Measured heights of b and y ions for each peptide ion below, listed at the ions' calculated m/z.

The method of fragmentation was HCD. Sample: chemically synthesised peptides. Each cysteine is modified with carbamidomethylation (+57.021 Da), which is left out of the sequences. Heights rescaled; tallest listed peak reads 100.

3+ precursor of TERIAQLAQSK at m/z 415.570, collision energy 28
147.11;77.8 "y1"
234.14;37.6 "y2"
350.19;35.7 "b6²⁺"
362.20;23.6 "y3"
387.20;21.1 "b3"
406.73;24.6 "b7²⁺"
433.24;97.9 "y4"
500.28;18.1 "b4"
507.81;34.5 "y9²⁺"
546.32;100.0 "y5"
571.32;66.7 "b5"
572.33;35.6 "y10²⁺"
699.38;83.1 "b6"

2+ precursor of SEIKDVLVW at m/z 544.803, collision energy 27
205.10;100.0 "y1"
217.08;7.6 "b2"
304.17;20.3 "y2"
330.17;2.5 "b3"
393.22;4.5 "b7²⁺"
573.29;5.8 "b5"
672.36;20.5 "b6"
759.44;3.2 "y6"
785.44;61.0 "b7"
872.52;7.9 "y7"
884.51;76.3 "b8"

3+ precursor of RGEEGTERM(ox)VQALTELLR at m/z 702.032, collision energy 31
175.12;100.0 "y1"
343.17;14.4 "b3"
401.29;38.6 "y3"
458.22;35.5 "b8²⁺"
472.22;22.6 "b4"
530.33;8.3 "y4"
630.28;7.1 "b6"
631.38;19.0 "y5"
645.30;12.3 "b11²⁺"
673.38;16.5 "y11²⁺"
744.46;22.1 "y6"
759.33;22.3 "b7"
815.50;20.7 "y7"
816.94;15.1 "y14²⁺"
852.40;39.4 "b15²⁺"
908.95;30.5 "b16²⁺"
943.56;40.6 "y8"
965.49;35.7 "b17²⁺"
974.49;14.3 "y17²⁺"
1042.63;11.8 "y9"
1189.66;10.1 "y10"

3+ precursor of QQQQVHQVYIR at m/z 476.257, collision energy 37
175.12;50.3 "y1"
226.14;1.1 "y3²⁺"
257.12;16.3 "b2"
288.20;16.6 "y2"
339.70;0.4 "y5²⁺"
385.18;4.5 "b3"
408.23;62.1 "y6²⁺"
451.27;57.2 "y3"
457.76;6.5 "y7²⁺"
521.79;0.5 "y8²⁺"
550.33;73.1 "y4"
585.82;0.4 "y9²⁺"
678.39;100.0 "y5"
749.37;0.7 "b6"
815.45;44.2 "y6"
914.52;10.8 "y7"
1042.58;2.1 "y8"

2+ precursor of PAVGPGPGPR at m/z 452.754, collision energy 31
169.10;97.1 "b2"
175.12;14.4 "y1"
268.17;23.4 "b3"
290.66;10.3 "y6²⁺"
319.17;5.9 "y7²⁺"
325.19;17.7 "b4"
426.25;5.4 "y4"
483.27;8.1 "y5"
580.32;44.4 "y6"
637.34;100.0 "y7"
736.41;85.4 "y8"
807.45;42.5 "y9"

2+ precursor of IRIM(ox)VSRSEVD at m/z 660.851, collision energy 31
134.04;8.5 "y1"
233.11;21.5 "y2"
270.19;22.7 "b2"
436.76;18.3 "b7²⁺"
480.28;12.9 "b8²⁺"
544.80;100.0 "b9²⁺"
594.33;53.4 "b10²⁺"
692.32;12.2 "y6"
938.42;17.5 "y8"
1051.51;38.5 "y9"

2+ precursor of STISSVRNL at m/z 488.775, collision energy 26
132.10;1.6 "y1"
189.09;20.1 "b2"
246.14;1.4 "y2"
294.68;0.2 "y5²⁺"
302.17;3.3 "b3"
338.19;0.5 "y6²⁺"
366.21;0.2 "b7²⁺"
389.20;3.8 "b4"
394.73;8.6 "y7²⁺"
402.25;5.3 "y3"
445.26;0.7 "y8²⁺"
476.24;0.2 "b5"
501.31;8.3 "y4"
588.35;29.3 "y5"
675.38;100.0 "y6"
731.40;2.7 "b7"
788.46;41.1 "y7"
845.45;1.8 "b8"
889.51;0.8 "y8"

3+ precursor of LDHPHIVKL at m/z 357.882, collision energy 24
132.10;12.6 "y1"
183.59;0.1 "b3²⁺"
229.12;9.8 "b2"
236.68;2.5 "y4²⁺"
260.20;17.8 "y2"
300.65;5.7 "b5²⁺"
305.21;3.5 "y5²⁺"
353.73;25.1 "y6²⁺"
357.19;2.3 "b6²⁺"
359.27;9.2 "y3"
366.18;9.0 "b3"
406.72;2.0 "b7²⁺"
422.26;28.5 "y7²⁺"
463.23;0.3 "b4"
470.77;29.6 "b8²⁺"
472.35;6.3 "y4"
479.78;100.0 "y8²⁺"
600.29;11.5 "b5"
609.41;3.9 "y5"
706.46;20.2 "y6"
713.37;2.1 "b6"
812.44;2.3 "b7"

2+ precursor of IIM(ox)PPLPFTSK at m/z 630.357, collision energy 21
147.11;3.4 "y1"
227.18;17.6 "b2"
374.21;80.2 "b3"
443.76;5.2 "y8²⁺"
517.27;83.1 "y9²⁺"
573.82;11.2 "y10²⁺"
579.31;7.8 "y5"
789.45;11.5 "y7"
886.50;100.0 "y8"
1033.54;14.5 "y9"

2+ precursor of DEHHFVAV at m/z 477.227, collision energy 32
118.09;46.1 "y1"
189.12;54.2 "y2"
245.08;3.5 "b2"
260.10;2.7 "b4²⁺"
333.64;27.7 "b5²⁺"
382.14;29.4 "b3"
383.17;19.9 "b6²⁺"
418.69;10.8 "b7²⁺"
519.19;100.0 "b4"
666.26;93.2 "b5"
765.33;32.9 "b6"
836.37;10.2 "b7"

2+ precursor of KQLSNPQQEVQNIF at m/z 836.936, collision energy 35
166.09;17.6 "y1"
257.16;16.5 "b2"
279.17;27.4 "y2"
370.24;40.2 "b3"
393.21;7.3 "y3"
398.72;15.4 "b7²⁺"
457.28;25.2 "b4"
462.75;26.3 "b8²⁺"
521.27;6.6 "y4"
527.27;63.0 "b9²⁺"
571.32;100.0 "b5"
576.80;20.1 "b10²⁺"
640.83;14.1 "b11²⁺"
668.37;14.9 "b6"
697.85;18.7 "b12²⁺"
754.40;13.7 "b13²⁺"
796.43;52.3 "b7"
924.49;29.0 "b8"
1053.53;57.3 "b9"
1102.55;2.6 "y9"
1152.60;48.8 "b10"
1280.66;14.3 "b11"
1394.70;11.2 "b12"

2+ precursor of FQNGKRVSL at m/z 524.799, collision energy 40
132.10;12.1 "y1"
276.13;26.4 "b2"
387.24;9.3 "y7²⁺"
659.42;45.5 "y6"
773.46;100.0 "y7"
901.52;12.4 "y8"